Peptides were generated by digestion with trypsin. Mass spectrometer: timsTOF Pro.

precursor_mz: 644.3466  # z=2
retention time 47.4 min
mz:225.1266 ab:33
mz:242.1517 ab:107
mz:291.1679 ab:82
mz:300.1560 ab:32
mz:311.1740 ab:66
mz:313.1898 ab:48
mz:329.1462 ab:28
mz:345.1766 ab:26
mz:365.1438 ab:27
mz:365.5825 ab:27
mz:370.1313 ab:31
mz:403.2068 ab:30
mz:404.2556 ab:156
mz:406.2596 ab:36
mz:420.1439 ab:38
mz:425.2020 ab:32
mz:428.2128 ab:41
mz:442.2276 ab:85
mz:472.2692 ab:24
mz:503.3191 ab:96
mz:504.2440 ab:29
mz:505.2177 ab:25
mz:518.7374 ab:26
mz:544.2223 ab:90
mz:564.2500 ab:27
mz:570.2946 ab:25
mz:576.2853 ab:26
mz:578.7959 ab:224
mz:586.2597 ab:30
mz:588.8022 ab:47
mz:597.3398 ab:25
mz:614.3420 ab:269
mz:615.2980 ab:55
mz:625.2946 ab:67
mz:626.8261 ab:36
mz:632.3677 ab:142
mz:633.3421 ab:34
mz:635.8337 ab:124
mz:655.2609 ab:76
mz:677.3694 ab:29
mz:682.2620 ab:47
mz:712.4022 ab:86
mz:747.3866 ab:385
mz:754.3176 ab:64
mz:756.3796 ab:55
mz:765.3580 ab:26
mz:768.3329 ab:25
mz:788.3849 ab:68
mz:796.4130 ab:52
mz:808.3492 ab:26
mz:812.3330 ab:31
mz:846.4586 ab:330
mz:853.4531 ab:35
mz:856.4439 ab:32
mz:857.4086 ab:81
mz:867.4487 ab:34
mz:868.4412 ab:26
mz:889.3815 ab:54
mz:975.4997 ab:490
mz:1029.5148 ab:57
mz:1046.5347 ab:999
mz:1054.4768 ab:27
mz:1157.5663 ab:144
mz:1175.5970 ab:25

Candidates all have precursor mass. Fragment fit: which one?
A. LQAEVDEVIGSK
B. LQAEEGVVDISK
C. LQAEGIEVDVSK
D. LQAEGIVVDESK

Best fit: A
b and y ion matches: 11 for A, 6 for B, 6 for C and 6 for D.

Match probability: 99%
Peaks accounted for: 225.1266 b2-NH3; 242.1517 b2; 291.1679 y3; 300.1560 internal-AEV; 313.1898 b3; 329.1462 internal-QAE; 404.2556 y4; 425.2020 b4-NH3; 428.2128 internal-QAEV; 442.2276 b4; 503.3191 y5; 578.7959 y11-H2O++; 614.3420 y6-H2O; 632.3677 y6; 635.8337 precursor-NH3++; 747.3866 y7; 768.3329 b7-NH3; 846.4586 y8; 975.4997 y9; 1029.5148 y10-NH3; 1046.5347 y10; 1157.5663 y11-NH3